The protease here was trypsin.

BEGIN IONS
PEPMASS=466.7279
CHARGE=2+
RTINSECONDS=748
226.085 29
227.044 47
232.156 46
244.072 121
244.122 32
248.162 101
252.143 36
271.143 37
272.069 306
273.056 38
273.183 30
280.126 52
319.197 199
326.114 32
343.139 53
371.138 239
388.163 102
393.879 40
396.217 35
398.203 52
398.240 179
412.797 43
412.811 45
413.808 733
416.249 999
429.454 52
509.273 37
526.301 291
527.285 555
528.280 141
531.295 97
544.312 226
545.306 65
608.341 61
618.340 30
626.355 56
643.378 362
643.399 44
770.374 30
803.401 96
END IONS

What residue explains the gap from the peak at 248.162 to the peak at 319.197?
Gap of 71.035 observed, consistent with residue mass 71.037 for alanine (A).

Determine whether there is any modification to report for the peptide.
Yes, the peptide has carbamidomethylation on C2.

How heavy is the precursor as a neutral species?
931.441 Da. Working: subtract the proton mass 1.00728 from the m/z, then multiply by 2.

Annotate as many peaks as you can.
248.162 is y2; 319.197 is y3; 416.249 is y4; 544.312 is y5; 643.378 is y6; 803.401 is y7; 398.240 is y4-H2O; 526.301 is y5-H2O; 527.285 is y5-NH3; 626.355 is y6-NH3; 272.069 is b2-H2O; 371.138 is b3-H2O; 388.163 is int C(cam)VQ; 398.203 is int QPAT

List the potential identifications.
EC(cam)VQPATK (near certain)